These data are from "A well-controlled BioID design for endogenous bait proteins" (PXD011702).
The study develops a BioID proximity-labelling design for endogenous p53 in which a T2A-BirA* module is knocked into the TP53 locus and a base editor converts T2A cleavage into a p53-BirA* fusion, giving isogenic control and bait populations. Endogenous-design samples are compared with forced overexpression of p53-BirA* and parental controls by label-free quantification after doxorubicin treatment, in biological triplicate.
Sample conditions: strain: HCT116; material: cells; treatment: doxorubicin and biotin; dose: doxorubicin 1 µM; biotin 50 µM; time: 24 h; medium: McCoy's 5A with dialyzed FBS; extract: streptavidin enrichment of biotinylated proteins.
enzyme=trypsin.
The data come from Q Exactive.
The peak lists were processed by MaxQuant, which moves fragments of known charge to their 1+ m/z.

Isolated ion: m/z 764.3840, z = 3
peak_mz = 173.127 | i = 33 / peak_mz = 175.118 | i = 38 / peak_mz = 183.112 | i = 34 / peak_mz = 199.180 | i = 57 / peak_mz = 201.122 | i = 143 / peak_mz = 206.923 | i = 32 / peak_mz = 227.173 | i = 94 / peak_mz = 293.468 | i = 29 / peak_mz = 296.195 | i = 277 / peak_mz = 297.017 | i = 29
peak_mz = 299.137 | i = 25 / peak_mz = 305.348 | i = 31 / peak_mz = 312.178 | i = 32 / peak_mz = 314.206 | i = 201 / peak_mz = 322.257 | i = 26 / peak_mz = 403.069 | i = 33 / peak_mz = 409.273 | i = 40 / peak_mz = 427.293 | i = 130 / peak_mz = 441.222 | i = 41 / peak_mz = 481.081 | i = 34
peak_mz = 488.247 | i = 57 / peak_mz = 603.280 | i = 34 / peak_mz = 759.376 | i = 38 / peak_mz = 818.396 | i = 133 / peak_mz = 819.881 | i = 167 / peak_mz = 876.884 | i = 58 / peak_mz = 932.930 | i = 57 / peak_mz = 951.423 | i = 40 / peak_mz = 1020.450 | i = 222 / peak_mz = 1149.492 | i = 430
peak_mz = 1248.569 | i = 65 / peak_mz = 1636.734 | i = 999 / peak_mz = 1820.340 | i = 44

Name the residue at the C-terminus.
Arginine (R).

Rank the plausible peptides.
ISLLLDPGSFVESDMFVEHR, very strong

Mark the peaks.
173.13 a2, 175.12 y1, 183.11 b2-H2O, 199.18 internal LL-CO, 201.12 b2, 227.17 internal LL, 296.20 b3-H2O, 312.18 y2, 314.21 b3, 409.27 b4-H2O, 427.29 b4, 441.22 y3, 488.25 internal PGSFV, 818.40 y6, 932.93 y16++, 1020.45 y8, 1149.49 y9, 1248.57 y10, 1636.73 y14

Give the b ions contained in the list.
b2, b3 and b4.

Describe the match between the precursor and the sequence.
Error -0.1 ppm vs. calculated m/z 764.3841.

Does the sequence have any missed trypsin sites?
No missed sites.

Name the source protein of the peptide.
Propionyl-CoA carboxylase beta chain, mitochondrial (PCCB, P05166), residues 70 to 89.